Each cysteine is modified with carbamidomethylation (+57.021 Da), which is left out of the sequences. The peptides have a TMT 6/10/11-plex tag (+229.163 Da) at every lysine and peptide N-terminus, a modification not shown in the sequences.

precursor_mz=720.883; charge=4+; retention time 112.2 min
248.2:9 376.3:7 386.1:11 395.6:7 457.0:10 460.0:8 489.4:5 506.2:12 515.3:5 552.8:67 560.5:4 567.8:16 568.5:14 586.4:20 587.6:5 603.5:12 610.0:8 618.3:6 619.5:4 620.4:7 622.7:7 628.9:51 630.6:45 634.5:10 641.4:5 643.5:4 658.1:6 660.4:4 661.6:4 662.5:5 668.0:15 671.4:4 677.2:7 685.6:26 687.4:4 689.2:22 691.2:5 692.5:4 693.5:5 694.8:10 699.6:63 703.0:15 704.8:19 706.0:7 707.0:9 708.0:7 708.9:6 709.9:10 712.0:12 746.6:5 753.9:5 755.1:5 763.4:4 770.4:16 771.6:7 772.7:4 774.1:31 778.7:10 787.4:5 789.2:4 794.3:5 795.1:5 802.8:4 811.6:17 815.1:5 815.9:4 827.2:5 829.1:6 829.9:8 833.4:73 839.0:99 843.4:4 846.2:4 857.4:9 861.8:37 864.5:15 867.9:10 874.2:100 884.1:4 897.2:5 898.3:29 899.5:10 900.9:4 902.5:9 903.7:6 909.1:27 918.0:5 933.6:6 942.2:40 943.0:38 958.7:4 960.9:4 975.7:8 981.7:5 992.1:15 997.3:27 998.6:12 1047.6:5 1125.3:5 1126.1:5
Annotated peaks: y3 +QKR 660.4 | y8++ 630.6 | y11++ +N[+0.9840]GD 774.1 | y13++ +AE 874.2 | y14++ +H 942.2 | y14+++ 628.9 | y15++ +V 992.1 | b4 586.4 | b5 +L 699.6 | b6 +A 770.4 | b7 +Q 898.3 | b9++ +VH 567.8 | b10++ +A 603.5 | b11++ +E 668.0 | b13++ +N[+0.9840]G 753.9 | b14++ +D 811.6 | b15++ +I 867.9 | b7 iso1 899.5
Best candidate: DLGALAQVHAEN[+0.9840]GDIVEEEQKR - 95%
Formula: C117[13C]8H204N32[15N]2O43 | Share of listed intensity explained: 36% | Measured neutral mass: 2879.503 Da

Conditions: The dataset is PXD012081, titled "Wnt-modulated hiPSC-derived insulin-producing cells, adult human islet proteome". Sample origin: Homo sapiens. The sample: run type: fraction series; material: hiPSC-derived pancreatic endocrine cells and adult pancreatic islets (mixed in TMT pool); extract: basic pH reversed-phase peptide fraction. The digestion used trypsin. Acquired on Orbitrap Fusion with CID. Fragments were measured at unit resolution, so match them within 0.5 m/z.